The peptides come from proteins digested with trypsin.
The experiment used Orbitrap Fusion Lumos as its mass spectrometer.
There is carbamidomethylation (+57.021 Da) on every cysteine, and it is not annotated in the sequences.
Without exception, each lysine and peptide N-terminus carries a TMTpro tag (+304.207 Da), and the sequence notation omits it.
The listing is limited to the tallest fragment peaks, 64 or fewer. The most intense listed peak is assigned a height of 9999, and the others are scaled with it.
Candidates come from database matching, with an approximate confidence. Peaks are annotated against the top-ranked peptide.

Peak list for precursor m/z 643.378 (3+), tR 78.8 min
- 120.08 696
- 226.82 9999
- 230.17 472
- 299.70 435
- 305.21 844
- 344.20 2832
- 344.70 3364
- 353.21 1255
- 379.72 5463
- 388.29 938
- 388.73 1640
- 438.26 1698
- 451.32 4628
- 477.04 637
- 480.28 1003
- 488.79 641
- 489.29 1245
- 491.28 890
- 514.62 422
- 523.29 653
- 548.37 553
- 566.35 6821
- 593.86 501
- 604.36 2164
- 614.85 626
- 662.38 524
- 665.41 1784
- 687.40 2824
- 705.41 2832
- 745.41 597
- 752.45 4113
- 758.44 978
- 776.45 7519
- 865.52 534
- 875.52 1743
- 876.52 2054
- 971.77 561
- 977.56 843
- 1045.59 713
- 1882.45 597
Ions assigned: 305.21: cleaved tag, 451.32: y(1), 491.28: b(2), 566.35: y(2), 604.36: b(3), 665.41: y(3), 687.40: b(4)-H2O, 705.41: b(4), 752.45: y(4), 758.44: b(5)-H2O, 776.45: b(5), 865.52: y(5), 875.52: b(6), 1045.59: b(8)-H2O
Interpretation: DALTAVTSLSVDK (confidence 0.99)
Modified residues: only the fixed ones
Monoisotopic mass: 1927.1123 Da
Matched intensity: 49%
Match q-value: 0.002
Termini: one end was not made by the enzyme